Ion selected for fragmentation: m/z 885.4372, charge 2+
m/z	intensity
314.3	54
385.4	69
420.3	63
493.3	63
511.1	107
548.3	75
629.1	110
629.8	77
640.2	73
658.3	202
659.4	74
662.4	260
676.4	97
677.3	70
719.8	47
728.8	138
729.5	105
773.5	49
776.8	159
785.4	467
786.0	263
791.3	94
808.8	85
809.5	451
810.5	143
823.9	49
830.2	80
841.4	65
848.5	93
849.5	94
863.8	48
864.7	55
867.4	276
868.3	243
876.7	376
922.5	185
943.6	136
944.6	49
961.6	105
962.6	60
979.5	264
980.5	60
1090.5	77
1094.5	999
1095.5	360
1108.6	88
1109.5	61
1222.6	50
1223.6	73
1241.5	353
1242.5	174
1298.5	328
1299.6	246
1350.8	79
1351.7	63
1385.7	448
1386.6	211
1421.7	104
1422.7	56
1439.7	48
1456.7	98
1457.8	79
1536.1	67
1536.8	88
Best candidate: SILASGFDGIFNQADSK, 99%
Mods: none | Elemental formula: C78H120N20O27 | Theoretical neutral mass: 1768.8632 Da | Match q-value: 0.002 | Organism: Borreliella burgdorferi | Neutral mass: 1768.860 Da | Order not shown by the fragments: S1-I2, S16-K17
Identified fragments: b3 314.3, b4 385.4, y4 420.3, b6-H2O 511.1, y5 548.3, b7-H2O 658.3, b7-H2O isotope 659.4, y6 662.4, b7 676.4, y14-H2O 2+ 719.8, y14 2+ 728.8, b8-H2O 773.5, y15 2+ 785.4, b8 or y7-H2O 791.3, y7 809.5, y7 isotope 810.5, b9 848.5, prec-H2O 2+ 876.7, y8 922.5, b10-H2O 943.6, b10-H2O isotope 944.6, b10 961.6, y9 979.5, y9 isotope 980.5, b11-H2O 1090.5, y10 1094.5, y10 isotope 1095.5, b11 1108.6, b11 isotope 1109.5, b12 1222.6, y11-H2O 1223.6, y11 1241.5, y11 isotope 1242.5, y12 1298.5, y12 isotope 1299.6, b13 1350.8, b13 isotope 1351.7, y13 1385.7, y13 isotope 1386.6, b14 1421.7, b14 isotope 1422.7, y14-NH3 1439.7, y14 1456.7, y14 isotope 1457.8, b15 1536.8

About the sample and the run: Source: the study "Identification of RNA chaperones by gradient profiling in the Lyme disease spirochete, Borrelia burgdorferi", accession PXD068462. Sample species: Borreliella burgdorferi. The sample: run type: fraction series; strain: B31-5A4; material: cell lysate; medium: BSK-II medium; extract: glycerol gradient 10-40% fraction; fraction: fraction 3. Protease: trypsin. Mass spectrometer LTQ Orbitrap Velos, fragmentation CID. Fragment m/z values are accurate only to about 0.5.